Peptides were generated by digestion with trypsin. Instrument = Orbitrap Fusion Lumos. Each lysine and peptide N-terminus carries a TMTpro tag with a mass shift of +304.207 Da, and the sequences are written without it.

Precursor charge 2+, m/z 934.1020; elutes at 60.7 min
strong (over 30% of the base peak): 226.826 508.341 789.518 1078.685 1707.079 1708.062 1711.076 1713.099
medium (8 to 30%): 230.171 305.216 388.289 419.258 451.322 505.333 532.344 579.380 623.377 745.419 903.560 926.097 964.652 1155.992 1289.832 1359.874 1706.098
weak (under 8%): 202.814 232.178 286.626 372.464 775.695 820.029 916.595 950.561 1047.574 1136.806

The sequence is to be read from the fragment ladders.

For the precursor at m/z 934.1020 in charge state 2+, the neutral mass is 1866.189 Da.

From the C-terminus, the y series, with water plus one proton (19.018) as its origin:
y1 451.322: +432.304 = K(+304.21)
y2 508.341: +57.019 = G
y3 579.380: +71.039 = A
y5 789.518: +210.138 = maybe L/I + P; order not shown
y6 903.560: +114.042 = N
Remainder from the last y ion to MH+: 963.64 = an unassigned stretch

b ladder as read from the N-terminus, with a proton (1.007) as the base:
b1 419.258: +418.251 = N with the terminal +304.21
b2 532.344: +113.086 = L/I
b3 964.652: +432.308 = K(+304.21)
b4 1078.685: +114.033 = N
b? 1359.874: +281.189 = an unassigned stretch
MH+ minus water minus the last b ion: 489.31 = maybe G + K(+304.21); order not shown

These singly charged ions give only part of the sequence: NLKN[210.138 Da]AGK. Mass does not tell L from I, so L stands for either.

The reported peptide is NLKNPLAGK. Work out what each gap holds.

- PL: calculated 210.137, observed 210.138
Its calculated mass is 1866.187 Da, and the precursor gives 1866.189.

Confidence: 99%
Peak annotations:
m/z 508.341: y(2)
m/z 789.518: y(5)
m/z 1078.685: b(4)
m/z 451.322: y(1)
m/z 579.380: y(3)
m/z 305.216: whole tag
m/z 964.652: b(3)
m/z 903.560: y(6)
m/z 419.258: b(1)
m/z 1359.874: b(7)
m/z 532.344: b(2)